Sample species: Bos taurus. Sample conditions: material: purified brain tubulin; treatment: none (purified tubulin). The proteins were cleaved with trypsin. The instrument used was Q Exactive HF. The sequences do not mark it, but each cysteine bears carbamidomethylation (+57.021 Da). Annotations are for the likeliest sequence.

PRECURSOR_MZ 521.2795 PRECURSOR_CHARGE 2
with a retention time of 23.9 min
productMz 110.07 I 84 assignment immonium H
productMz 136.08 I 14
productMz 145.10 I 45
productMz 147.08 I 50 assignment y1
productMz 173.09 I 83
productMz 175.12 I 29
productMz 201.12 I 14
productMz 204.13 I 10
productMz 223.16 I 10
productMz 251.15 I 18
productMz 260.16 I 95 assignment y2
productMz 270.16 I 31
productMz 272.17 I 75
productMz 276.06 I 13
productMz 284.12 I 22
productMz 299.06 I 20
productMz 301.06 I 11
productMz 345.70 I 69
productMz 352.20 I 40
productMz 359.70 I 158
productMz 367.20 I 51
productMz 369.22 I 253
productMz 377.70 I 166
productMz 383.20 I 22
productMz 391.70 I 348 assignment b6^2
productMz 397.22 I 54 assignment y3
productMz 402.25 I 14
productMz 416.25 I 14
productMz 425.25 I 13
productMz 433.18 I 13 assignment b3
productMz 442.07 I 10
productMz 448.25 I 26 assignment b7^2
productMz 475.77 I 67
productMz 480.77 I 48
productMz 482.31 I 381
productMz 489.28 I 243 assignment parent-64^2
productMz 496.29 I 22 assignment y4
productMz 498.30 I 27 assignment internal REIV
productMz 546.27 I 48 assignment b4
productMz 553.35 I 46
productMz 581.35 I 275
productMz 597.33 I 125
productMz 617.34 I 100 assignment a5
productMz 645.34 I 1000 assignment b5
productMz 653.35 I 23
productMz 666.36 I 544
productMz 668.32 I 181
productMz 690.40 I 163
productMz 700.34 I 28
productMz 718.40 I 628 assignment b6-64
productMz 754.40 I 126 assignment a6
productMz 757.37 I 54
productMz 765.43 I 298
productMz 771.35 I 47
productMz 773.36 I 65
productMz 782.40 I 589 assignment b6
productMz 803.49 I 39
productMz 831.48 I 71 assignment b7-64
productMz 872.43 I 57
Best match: M[+15.9949]REIVHLQ [low, 50%] or M[+15.9949]REIVHIQ [low, 50%]
Measured neutral mass: 1040.544 Da